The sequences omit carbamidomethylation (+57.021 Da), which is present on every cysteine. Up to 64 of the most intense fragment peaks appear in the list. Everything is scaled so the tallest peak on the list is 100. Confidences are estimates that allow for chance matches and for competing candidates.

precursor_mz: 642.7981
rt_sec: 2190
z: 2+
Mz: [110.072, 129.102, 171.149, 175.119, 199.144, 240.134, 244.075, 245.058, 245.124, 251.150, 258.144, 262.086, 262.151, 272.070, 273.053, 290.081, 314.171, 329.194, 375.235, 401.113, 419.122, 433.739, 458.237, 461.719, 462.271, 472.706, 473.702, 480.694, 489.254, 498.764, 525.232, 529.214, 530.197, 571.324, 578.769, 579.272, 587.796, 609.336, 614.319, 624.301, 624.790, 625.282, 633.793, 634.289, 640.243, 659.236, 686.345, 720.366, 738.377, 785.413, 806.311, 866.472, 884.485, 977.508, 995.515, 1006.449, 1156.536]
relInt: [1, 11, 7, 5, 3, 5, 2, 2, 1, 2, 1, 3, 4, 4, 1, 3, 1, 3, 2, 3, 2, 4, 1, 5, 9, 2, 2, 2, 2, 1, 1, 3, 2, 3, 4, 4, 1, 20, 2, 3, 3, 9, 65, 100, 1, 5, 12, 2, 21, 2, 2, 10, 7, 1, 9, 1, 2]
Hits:
1. Q(+0.98)CEKEFSISR: very high
Chemical formula: C53H85N15O20S
Calculated mass: 1283.5816 Da
Mass error: +0.0 ppm
Explained intensity: 73%
Species: Homo sapiens
Observed mass: 1283.582 Da
Stretches of unproven order: Q1-C2
Annotated peaks: 175.119 (y1); 240.134 (internal EK-18); 245.124 (y2-17); 258.144 (internal EK); 262.086 (a2); 262.151 (y2); 272.070 (b2-18); 273.053 (b2-17); 290.081 (b2); 375.235 (y3); 401.113 (b3-18); 419.122 (b3); 433.739 (y7^2+); 462.271 (y4); 489.254 (y8-18^2+); 609.336 (y5); 633.793 (precursor-18^2+); 634.289 (precursor-17^2+); 659.236 (b5-17); 720.366 (y6-18); 738.377 (y6); 866.472 (y7); 977.508 (y8-18); 995.515 (y8)

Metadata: organism=Homo sapiens. Peptides were produced with trypsin as the protease. Fragmentation | HCD.